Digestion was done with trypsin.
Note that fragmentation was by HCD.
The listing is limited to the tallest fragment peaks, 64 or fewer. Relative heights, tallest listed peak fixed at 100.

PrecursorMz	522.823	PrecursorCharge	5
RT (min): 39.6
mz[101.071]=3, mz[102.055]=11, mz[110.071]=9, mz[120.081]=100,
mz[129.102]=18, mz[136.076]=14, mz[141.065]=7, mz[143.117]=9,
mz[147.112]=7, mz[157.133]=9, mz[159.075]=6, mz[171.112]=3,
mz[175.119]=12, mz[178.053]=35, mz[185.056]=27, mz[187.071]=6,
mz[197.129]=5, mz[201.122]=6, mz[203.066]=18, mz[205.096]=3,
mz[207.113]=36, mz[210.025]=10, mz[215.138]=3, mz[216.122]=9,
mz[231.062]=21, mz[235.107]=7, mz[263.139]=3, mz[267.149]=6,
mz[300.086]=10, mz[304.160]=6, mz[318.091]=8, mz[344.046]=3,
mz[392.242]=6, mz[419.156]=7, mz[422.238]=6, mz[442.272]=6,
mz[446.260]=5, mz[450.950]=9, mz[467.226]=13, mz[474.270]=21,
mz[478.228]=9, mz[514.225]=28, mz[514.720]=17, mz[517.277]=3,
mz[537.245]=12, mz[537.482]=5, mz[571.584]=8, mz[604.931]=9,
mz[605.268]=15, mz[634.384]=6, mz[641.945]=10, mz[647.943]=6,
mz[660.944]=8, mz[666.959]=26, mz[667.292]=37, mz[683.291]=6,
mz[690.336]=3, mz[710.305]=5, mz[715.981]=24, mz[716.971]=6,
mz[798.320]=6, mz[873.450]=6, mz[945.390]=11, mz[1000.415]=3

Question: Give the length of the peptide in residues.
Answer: Peptide length = 21 residues.

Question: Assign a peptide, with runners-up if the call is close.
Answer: DDSFFGETSHNYHKFDSEYER
Confidence: confident, 99%

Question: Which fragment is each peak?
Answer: 175.119 (y(1) +R) | 304.160 (y(2) +E) | 467.226 (y(3) +Y) | 683.291 (y(5) +SE) | 798.320 (y(6) +D) | 945.390 (y(7) +F) | 537.245 (y(8)^2+ +K) | 647.943 (y(15)^3+) | 666.959 (y(16)^3+ +G) | 715.981 (y(17)^3+ +F) | 231.062 (b(2) +DD) | 318.091 (b(3) +S) | 604.931 (b(15)^3+) | 300.086 (b(3)-H2O) | 203.066 (a(2)) | 159.075 (internal GE-CO) | 187.071 (internal GE) | 205.096 (internal FG) | 207.113 (internal SF-CO) | 235.107 (internal SF) | 478.228 (internal KFDS) | 102.055 (immonium E) | 110.071 (immonium H) | 120.081 (immonium F) | 136.076 (immonium Y) | 605.268 (b(15)^3+ isotope) | 667.292 (y(16)^3+ isotope)

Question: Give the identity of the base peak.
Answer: The signal at m/z 120.081 corresponds to immonium F, namely the immonium ion of phenylalanine.

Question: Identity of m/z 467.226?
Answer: That peak, m/z 467.226, is y(3): the last 3 residues (YER), charge 1+.